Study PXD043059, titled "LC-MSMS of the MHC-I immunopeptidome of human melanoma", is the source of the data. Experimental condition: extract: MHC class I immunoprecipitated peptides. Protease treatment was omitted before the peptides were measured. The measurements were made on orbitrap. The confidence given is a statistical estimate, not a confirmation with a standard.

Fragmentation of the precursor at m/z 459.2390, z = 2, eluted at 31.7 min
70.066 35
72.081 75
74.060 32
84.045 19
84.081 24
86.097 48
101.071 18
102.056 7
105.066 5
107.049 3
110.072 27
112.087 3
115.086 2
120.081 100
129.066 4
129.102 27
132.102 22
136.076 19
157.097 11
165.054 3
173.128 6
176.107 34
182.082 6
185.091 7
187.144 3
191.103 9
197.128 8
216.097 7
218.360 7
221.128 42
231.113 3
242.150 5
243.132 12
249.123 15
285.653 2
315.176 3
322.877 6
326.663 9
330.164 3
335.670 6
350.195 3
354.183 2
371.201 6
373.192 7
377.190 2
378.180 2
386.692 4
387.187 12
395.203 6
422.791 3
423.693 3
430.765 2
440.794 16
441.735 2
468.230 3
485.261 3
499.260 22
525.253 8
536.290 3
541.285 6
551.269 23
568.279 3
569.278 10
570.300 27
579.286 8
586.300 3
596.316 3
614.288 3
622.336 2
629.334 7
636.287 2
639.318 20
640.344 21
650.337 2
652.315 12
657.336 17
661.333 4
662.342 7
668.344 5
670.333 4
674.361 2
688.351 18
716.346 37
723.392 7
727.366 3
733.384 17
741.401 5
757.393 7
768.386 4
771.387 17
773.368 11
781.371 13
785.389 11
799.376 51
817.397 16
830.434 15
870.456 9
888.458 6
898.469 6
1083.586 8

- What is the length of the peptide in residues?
  9 residues in total.

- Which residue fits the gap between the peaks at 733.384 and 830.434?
  That is a gap of 97.050, so it matches proline (P) (residue mass 97.053).

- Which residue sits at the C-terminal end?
  The residue is alanine (A).

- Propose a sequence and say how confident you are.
  #1 SPASRDITA | confident

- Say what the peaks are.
  imm(P) 70.066
imm(T) 74.060
imm(L/I) 86.097
imm(R-NH3) 112.087
a2 157.097
b2 185.091
y2 191.103
b5 499.260
b6 614.288
y6 662.342
y7-NH3 716.346
b7 727.366
y7 733.384
y8 830.434